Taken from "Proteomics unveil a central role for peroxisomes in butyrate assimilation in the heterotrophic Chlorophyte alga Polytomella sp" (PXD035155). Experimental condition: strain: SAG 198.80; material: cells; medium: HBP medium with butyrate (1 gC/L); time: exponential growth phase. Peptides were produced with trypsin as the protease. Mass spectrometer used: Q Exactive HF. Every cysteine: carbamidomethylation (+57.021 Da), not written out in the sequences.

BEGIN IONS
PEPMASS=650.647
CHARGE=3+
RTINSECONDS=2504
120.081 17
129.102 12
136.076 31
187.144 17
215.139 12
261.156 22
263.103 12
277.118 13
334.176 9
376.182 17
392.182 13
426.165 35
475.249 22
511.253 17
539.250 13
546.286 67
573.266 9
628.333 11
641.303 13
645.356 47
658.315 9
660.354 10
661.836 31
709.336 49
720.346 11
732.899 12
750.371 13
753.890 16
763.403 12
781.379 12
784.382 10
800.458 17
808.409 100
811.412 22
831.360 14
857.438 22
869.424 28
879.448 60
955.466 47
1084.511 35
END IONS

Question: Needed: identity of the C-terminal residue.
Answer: Residue: lysine (K).

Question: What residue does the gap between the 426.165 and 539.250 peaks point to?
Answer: The gap equals 113.085 and corresponds to leucine or isoleucine (L/I), which has a residue mass of 113.084.

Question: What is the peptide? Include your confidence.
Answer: FDYIFEQQAYVAVDNK
How sure: 0.99

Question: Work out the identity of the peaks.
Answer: 120.081: Imm-F, 129.102: y1-H2O, 136.076: Imm-Y, 261.156: y2, 263.103: b2, 277.118: int. FE, 334.176: int. AYV, 376.182: y3, 392.182: int. DYI, 426.165: b3, 475.249: y4, 511.253: a4, 539.250: b4, 546.286: y5, 628.333: y6-NH3, 645.356: y6, 879.448: y8

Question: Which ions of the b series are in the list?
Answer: b2, b3 and b4.